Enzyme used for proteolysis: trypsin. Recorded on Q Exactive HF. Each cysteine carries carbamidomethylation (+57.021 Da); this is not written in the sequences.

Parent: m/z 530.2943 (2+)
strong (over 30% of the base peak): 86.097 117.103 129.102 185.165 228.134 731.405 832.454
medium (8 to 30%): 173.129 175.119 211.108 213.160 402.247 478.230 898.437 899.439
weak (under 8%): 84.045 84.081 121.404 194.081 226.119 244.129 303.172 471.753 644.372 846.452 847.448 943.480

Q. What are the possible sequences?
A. VQTSLEQVR, confident, 99%

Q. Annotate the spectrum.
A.
y7 832.454
L/I immonium 86.097
b2 228.134
y6 731.405
b2-NH3 211.108
y1 175.119
y3 402.247
y5 644.372
y8-NH3 943.480
y8-H2O++ 471.753
E-H2O immonium 84.045

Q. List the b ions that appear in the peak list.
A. b2.

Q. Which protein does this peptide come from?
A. ABC transporter ATP-binding protein (NMQ05_15385, A0ACD4B4D4, Microbacterium maritypicum), residues 131 to 139 (not unique: other genes encoding it, 2).

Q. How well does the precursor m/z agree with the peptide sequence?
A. The deviation from the calculated m/z of 530.2933 is +1.9 ppm.

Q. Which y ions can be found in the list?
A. y1, y3, y5, y6 and y7.